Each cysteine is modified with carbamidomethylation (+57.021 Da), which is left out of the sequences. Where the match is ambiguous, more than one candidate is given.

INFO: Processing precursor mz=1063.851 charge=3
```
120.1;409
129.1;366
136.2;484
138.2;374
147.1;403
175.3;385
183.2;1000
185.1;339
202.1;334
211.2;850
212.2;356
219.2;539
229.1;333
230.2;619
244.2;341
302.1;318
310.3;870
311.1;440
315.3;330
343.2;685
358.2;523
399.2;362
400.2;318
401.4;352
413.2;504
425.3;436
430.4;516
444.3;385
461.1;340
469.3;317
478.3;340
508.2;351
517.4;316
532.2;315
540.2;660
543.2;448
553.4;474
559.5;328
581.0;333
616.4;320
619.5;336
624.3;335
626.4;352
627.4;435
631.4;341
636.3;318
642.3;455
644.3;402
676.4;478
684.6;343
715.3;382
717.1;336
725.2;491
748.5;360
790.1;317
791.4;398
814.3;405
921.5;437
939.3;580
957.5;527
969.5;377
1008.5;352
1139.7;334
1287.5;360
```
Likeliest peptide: AM[Oxidation]FEETTLSLNDLVLPIFVEEELDDYK
Certainty: 0.90
Alternative assignments: n/a
Elemental formula: C144H221N29O50S
Theoretical neutral mass: 3188.5363 Da
Share of listed intensity explained: 22%
Bond coverage: 8 of 26
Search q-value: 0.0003
Observed mass: 3188.531 Da
Peak assignments:
```
120.1;409 immonium F
129.1;366 y1-H2O
136.2;484 immonium Y
138.2;374 ?
147.1;403 y1
175.3;385 ?
183.2;1000 ?
185.1;339 ?
202.1;334 ?
211.2;850 ?
212.2;356 ?
219.2;539 b2
229.1;333 ?
230.2;619 ?
244.2;341 ?
302.1;318 ?
310.3;870 y2
311.1;440 ?
315.3;330 ?
343.2;685 ?
358.2;523 ?
399.2;362 ?
400.2;318 ?
401.4;352 ?
413.2;504 ?
425.3;436 y3
430.4;516 ?
444.3;385 ?
461.1;340 ?
469.3;317 ?
478.3;340 ?
508.2;351 ?
517.4;316 ?
532.2;315 ?
540.2;660 y4
543.2;448 ?
553.4;474 ?
559.5;328 ?
581.0;333 ?
616.4;320 ?
619.5;336 ?
624.3;335 b5
626.4;352 ?
627.4;435 ?
631.4;341 ?
636.3;318 ?
642.3;455 ?
644.3;402 ?
676.4;478 ?
684.6;343 ?
715.3;382 ?
717.1;336 ?
725.2;491 b6
748.5;360 ?
790.1;317 ?
791.4;398 ?
814.3;405 ?
921.5;437 ?
939.3;580 b8
957.5;527 ?
969.5;377 ?
1008.5;352 ?
1139.7;334 y9 or b10
1287.5;360 ?
```

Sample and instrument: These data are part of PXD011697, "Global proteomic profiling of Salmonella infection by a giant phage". Origin (species): Salmonella phage SPN3US. Sample details: material: cells; medium: M9CA medium with glucose. Proteins were cut into peptides with trypsin. The instrument used was Orbitrap Fusion Lumos. Expect fragment mass errors of up to 0.5 m/z.